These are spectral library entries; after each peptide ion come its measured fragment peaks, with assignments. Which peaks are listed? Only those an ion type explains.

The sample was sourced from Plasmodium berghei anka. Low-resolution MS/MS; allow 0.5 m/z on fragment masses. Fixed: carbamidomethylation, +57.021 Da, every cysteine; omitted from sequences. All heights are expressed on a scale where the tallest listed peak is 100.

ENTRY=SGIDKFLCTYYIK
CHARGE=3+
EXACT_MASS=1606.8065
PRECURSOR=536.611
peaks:
117.15 39 a2
120.08 26 imm F
129.12 100 y1-H2O
136.10 64 imm Y
145.08 34 b2
147.07 58 y1
242.19 8 y2-H2O
258.12 11 b3
260.18 42 y2
373.13 20 b4
423.20 34 y3
483.13 8 b5-H2O
501.27 13 b5
586.30 33 y4
587.24 16 y4 M+1
618.53 39 y9^2
630.29 17 b6-H2O
648.30 44 b6
649.29 14 b6 M+1
675.64 32 y10^2
687.36 50 y5
688.26 25 y5 M+1
732.58 16 y11^2
761.11 45 y12^2
847.30 59 y6
960.45 61 y7
961.46 44 y7 M+1
1107.56 41 y8
1108.53 29 y8 M+1
Estimated probability: 99%

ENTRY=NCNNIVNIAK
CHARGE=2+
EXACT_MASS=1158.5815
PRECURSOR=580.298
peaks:
129.09 60 y1-H2O
147.09 53 y1
200.13 73 y2-H2O
218.21 73 y2
247.09 14 a2
257.03 19 b2-H2O
258.07 26 b2-NH3
275.08 77 b2
331.25 24 y3
372.08 18 b3-NH3
389.19 19 b3
428.18 22 y4-NH3
445.21 71 y4
446.23 25 y4 M+1
485.09 14 b4-H2O
486.06 20 b4-NH3
503.16 28 b4
544.29 100 y5
545.31 31 y5 M+1
571.28 34 prec-H2O^2
599.15 17 b5-NH3
616.22 16 b5
657.35 46 y6
658.26 16 y6 M+1
771.44 45 y7
885.41 77 y8
886.41 24 y8 M+1
Estimated probability: 99%

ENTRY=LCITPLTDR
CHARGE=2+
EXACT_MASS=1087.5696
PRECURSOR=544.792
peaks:
157.12 10 y1-H2O
175.10 21 y1
246.12 37 a2
256.15 4 b2-H2O
257.09 18 b2-NH3
274.13 76 b2
301.22 8 y5^2
369.21 3 b3-H2O
387.16 11 b3
391.15 6 y3
470.21 3 b4-H2O
488.29 10 b4 or y8^2
504.22 5 y4
601.29 88 y5
602.34 25 y5 M+1
684.44 4 y6-H2O
702.37 75 y6
703.33 24 y6 M+1
815.42 100 y7
816.46 38 y7 M+1
975.42 13 y8
976.36 8 y8 M+1
Estimated probability: 99%

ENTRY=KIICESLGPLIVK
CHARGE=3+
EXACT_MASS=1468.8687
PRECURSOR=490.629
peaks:
129.15 35 y1-H2O
147.14 19 y1
246.20 26 y2
327.27 8 a3
337.25 9 b3-H2O
355.22 21 b3
359.17 31 y3
360.16 7 y3 M+1
366.06 9 b6^2
472.27 23 y4
515.24 17 b4
516.24 7 b4 M+1
569.39 37 y5
570.38 15 y5 M+1
626.36 100 y6
627.36 35 y6 M+1
644.30 22 b5
645.33 8 b5 M+1
713.33 25 b6-H2O
714.31 15 b6-H2O M+1
731.35 37 b6
732.32 17 b6 M+1
739.48 23 y7
740.46 11 y7 M+1
826.47 11 y8
827.45 6 y8 M+1
Estimated probability: 99%

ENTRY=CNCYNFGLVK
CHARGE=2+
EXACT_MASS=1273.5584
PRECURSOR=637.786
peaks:
120.11 50 imm F
129.17 100 y1-H2O
133.09 70 a1
136.12 59 imm Y
147.14 64 y1
246.16 57 y2
258.07 46 b2-NH3
275.10 55 b2
359.16 16 y3
407.11 13 a3
416.27 42 y4
417.19 16 y4 M+1
418.07 22 b3-NH3
435.08 31 b3
563.27 51 y5
564.30 15 y5 M+1
581.19 13 b4-NH3
677.34 67 y6
678.25 20 y6 M+1
695.17 15 b5-NH3
840.32 52 y7
841.31 20 y7 M+1
1000.47 45 y8
1001.46 24 y8 M+1
Estimated probability: 99%